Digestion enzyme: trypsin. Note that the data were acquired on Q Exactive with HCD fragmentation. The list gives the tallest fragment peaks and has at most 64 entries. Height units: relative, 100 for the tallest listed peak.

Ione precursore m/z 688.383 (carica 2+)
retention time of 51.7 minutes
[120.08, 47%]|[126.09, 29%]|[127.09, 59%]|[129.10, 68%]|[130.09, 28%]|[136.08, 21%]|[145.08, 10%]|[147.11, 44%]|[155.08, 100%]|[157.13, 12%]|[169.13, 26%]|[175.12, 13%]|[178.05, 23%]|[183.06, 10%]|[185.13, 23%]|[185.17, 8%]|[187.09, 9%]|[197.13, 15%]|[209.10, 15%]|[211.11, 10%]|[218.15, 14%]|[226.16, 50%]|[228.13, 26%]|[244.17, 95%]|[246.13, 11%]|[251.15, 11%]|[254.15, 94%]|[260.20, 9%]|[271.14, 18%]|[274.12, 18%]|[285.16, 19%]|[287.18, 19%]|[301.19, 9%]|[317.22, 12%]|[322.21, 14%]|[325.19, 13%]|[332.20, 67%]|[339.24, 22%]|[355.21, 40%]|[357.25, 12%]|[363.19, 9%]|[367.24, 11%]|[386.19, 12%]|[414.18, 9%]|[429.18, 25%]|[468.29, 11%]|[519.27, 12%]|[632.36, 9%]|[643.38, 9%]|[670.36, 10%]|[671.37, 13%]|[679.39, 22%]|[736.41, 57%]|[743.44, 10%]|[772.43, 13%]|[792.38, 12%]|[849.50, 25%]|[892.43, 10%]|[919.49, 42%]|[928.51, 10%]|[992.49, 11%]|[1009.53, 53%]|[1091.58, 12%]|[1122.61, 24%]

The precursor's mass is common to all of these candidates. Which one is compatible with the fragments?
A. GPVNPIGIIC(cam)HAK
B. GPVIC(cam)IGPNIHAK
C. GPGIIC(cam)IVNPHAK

B: GPVIC(cam)IGPNIHAK. Matched b and y fragment ions: 6 for A, 12 for B and 5 for C.

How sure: probable, 90%
Fragment annotation:
m/z 127.09: a2
m/z 129.10: y1-H2O
m/z 130.09: y1-NH3
m/z 147.11: y1
m/z 155.08: b2
m/z 169.13: internal PV-CO
m/z 197.13: internal PV
m/z 209.10: internal HA
m/z 218.15: y2
m/z 226.16: a3
m/z 228.13: internal NI
m/z 246.13: internal IC(cam)-CO
m/z 251.15: internal IH
m/z 254.15: b3
m/z 274.12: internal IC(cam)
m/z 325.19: internal PNI
m/z 339.24: a4
m/z 355.21: y3
m/z 367.24: b4
m/z 468.29: y4
m/z 679.39: y6
m/z 736.41: y7
m/z 849.50: y8
m/z 992.49: y9-NH3
m/z 1009.53: y9
m/z 1122.61: y10